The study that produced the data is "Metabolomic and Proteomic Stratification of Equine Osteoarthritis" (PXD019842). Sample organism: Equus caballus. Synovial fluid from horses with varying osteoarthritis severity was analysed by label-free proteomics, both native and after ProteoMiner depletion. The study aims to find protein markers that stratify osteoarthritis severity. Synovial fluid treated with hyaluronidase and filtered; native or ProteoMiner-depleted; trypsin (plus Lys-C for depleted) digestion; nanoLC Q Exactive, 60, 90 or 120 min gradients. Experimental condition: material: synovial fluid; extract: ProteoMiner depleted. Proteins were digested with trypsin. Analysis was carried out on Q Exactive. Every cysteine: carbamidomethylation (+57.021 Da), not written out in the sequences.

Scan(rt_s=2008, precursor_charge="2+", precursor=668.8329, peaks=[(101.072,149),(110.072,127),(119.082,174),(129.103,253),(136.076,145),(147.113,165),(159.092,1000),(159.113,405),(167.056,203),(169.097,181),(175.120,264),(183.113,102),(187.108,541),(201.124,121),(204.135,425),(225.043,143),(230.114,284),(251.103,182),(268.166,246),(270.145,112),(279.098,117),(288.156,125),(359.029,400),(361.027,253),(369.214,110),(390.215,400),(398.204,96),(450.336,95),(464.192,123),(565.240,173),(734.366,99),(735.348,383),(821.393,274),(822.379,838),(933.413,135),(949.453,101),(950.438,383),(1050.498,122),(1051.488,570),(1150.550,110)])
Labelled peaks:
175.120 → y(1) +R
464.192 → y(3) +CQ(+0.98)
565.240 → y(4) +T
735.348 → y(6) +GL
822.379 → y(7) +S
950.438 → y(8) +Q
1051.488 → y(9) +T
1150.550 → y(10) +V
187.108 → b(2) +VS
933.413 → y(8)-17
169.097 → b(2)-18
268.166 → b(3)-18
369.214 → b(4)-18
159.113 → a(2)
183.113 → int(VT-18)
201.124 → int(VT)
230.114 → int(TQ)
270.145 → int(SVT-18)
288.156 → int(SVT)
101.072 → imm Q
Candidate sequences:
1. VSVTQSGLTCQ(+0.98)R (near certain, 99%)
Modifications: deamidation on Q11 | Precursor error: +4.5 ppm | Intensity explained: 53% | Protein match: Plasminogen (PLG, A0A9L0SQ87) | Location: 354-365 | Stretches of unproven order: V1-S2, G7-L8, C10-Q11